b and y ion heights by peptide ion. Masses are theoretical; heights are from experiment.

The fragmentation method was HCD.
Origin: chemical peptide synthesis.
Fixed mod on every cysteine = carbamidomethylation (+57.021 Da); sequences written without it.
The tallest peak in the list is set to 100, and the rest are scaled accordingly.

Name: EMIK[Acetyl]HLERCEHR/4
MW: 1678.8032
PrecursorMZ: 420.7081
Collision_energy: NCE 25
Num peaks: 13
175.119 7 y1
312.178 5 y2
333.831 3 y7^3
379.180 2 y5^2
379.517 19 y8^3
436.219 100 y9^3
443.701 7 y6^2
462.236 1 b7^2
473.914 91 y10^3
500.243 19 y7^2
517.594 12 y11^3
568.773 36 y8^2
653.825 14 y9^2

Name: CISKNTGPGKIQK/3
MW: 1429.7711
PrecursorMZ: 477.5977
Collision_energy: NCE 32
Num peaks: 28
147.113 23 y1
274.122 26 b2
275.171 10 y2
302.150 2 b5^2
335.716 43 y6^2
352.673 4 b6^2
361.154 7 b3
364.227 14 y7^2
381.184 7 b7^2
388.255 13 y3
414.751 5 y8^2
471.772 8 y9^2
489.249 6 b4
516.350 5 y4
535.819 11 y10^2
573.372 25 y5
578.811 5 b11^2
579.336 100 y11^2
603.292 7 b5
635.878 12 y12^2
642.840 5 b12^2
670.425 57 y6
704.340 3 b6
727.446 25 y7
761.361 8 b7
828.494 10 y8
915.435 1 b9
942.537 15 y9

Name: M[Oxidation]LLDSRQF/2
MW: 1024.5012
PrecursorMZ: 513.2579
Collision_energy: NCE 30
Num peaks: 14
166.086 29 y1
261.127 36 b2
294.145 2 y2
374.211 27 b3
383.198 2 y6^2
430.718 2 b7^2
450.246 4 y3
489.238 3 b4
537.278 49 y4
652.305 85 y5
732.371 3 b6
765.389 100 y6
860.429 4 b7
878.473 15 y7

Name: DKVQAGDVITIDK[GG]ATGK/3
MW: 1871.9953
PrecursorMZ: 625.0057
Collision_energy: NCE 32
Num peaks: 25
147.113 5 y1
204.134 10 y2
244.129 10 b2
305.182 13 y3
343.198 11 b3
357.674 4 b7^2
376.219 16 y4
407.209 2 b8^2
423.738 6 y7^2
471.256 3 b4
474.261 7 y8^2
514.275 7 b10^2
542.293 10 b5
599.315 6 b6
618.357 24 y5
714.342 55 b7
733.384 81 y6
813.410 66 b8
846.468 49 y7
926.494 18 b9
947.516 100 y8
1027.542 7 b10
1060.600 18 y9
1331.717 3 y12
1402.754 2 y13

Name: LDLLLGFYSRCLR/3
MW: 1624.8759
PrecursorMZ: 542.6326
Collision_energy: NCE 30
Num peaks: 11
175.119 4 y1
229.118 24 b2
342.202 22 b3
455.286 5 b4
501.253 4 y7^2
529.764 53 y8^2
586.306 100 y9^2
642.848 70 y10^2
691.367 1 y5
699.390 88 y11^2
756.903 58 y12^2

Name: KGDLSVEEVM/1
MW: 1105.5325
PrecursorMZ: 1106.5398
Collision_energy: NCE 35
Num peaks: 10
150.058 5 y1
186.124 4 b2
249.127 10 y2
301.151 64 b3
414.235 61 b4
501.267 51 b5
600.335 78 b6
729.378 67 b7
858.420 100 b8
957.489 63 b9

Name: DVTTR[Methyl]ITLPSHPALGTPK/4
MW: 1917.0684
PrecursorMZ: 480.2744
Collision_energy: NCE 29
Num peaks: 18
147.113 2 y1
215.103 16 b2
244.166 11 y2
342.208 16 y7^2
373.217 1 y11^3
402.235 2 y4
410.737 6 y8^2
502.780 24 y10^2
515.319 4 y5
534.982 8 y15^3
559.322 5 y11^2
568.665 100 y16^3
586.356 5 y6
666.388 3 y13^2
683.409 45 y7
801.446 3 b7
907.500 1 y9
1004.552 3 y10

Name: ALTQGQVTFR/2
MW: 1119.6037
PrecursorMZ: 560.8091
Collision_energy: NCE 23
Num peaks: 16
175.119 4 y1
185.128 26 b2
286.176 14 b3
322.187 6 y2
414.235 4 b4
418.225 8 y7^2
423.235 16 y3
468.749 100 y8^2
471.256 3 b5
522.303 10 y4
525.291 7 y9^2
650.362 7 y5
698.383 4 b7
707.383 57 y6
835.442 28 y7
936.490 41 y8

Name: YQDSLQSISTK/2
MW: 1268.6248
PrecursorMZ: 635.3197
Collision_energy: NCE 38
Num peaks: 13
147.113 29 y1
248.160 29 y2
292.129 50 b2
335.193 100 y3
407.156 16 b3
448.277 31 y4
494.188 4 b4
535.309 69 y5
663.367 32 y6
776.451 16 y7
863.483 29 y8
978.510 72 y9
1106.569 6 y10

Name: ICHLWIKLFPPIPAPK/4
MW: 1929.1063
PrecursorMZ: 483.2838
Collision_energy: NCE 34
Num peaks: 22
147.113 16 y1
206.631 12 y4^2
244.166 100 y2
274.122 2 b2
315.203 10 y3
355.676 3 b5^2
360.226 13 y7^2
411.181 6 b3
412.255 82 y4
436.914 14 b10^3
469.265 2 b11^3
524.265 4 b4
532.807 2 b8^2
554.350 2 y10^2
606.342 11 b9^2
622.392 25 y6
654.868 8 b10^2
710.344 7 b5
719.445 20 y7
823.428 5 b6
866.513 5 y8
979.598 6 y9

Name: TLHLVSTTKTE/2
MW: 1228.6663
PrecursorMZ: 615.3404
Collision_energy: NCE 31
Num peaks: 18
148.060 9 y1
215.139 11 b2
249.108 36 y2
352.198 100 b3
377.203 15 y3
465.282 47 b4
478.251 6 y4
508.275 95 y9^2
541.814 18 b10^2
564.350 32 b5
579.298 8 y5
651.382 7 b6
666.330 30 y6
765.399 46 y7
853.478 8 b8
878.483 40 y8
981.573 12 b9
1015.542 16 y9

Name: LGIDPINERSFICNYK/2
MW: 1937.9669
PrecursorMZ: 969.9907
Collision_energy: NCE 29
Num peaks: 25
147.113 3 y1
171.113 2 b2
310.176 6 y2
399.224 6 b4
424.219 5 y3
584.250 7 y4
609.361 1 b6
665.814 1 y10^2
697.334 2 y5
770.882 100 y12^2
815.406 5 b14^2
828.396 8 y13^2
844.402 1 y6
884.938 2 y14^2
896.938 3 b15^2
913.449 5 y15^2
1087.535 2 y8
1242.648 2 b11
1330.621 3 y10
1355.732 7 b12
1443.705 1 y11
1515.762 3 b13
1540.758 11 y12
1629.805 3 b14
1655.785 2 y13

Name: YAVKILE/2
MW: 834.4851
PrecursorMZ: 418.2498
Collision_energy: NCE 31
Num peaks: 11
148.060 100 y1
235.108 90 b2
261.145 46 y2
334.176 15 b3
374.229 16 y3
462.271 14 b4
502.324 76 y4
575.355 43 b5
601.392 84 y5
672.429 62 y6
688.439 11 b6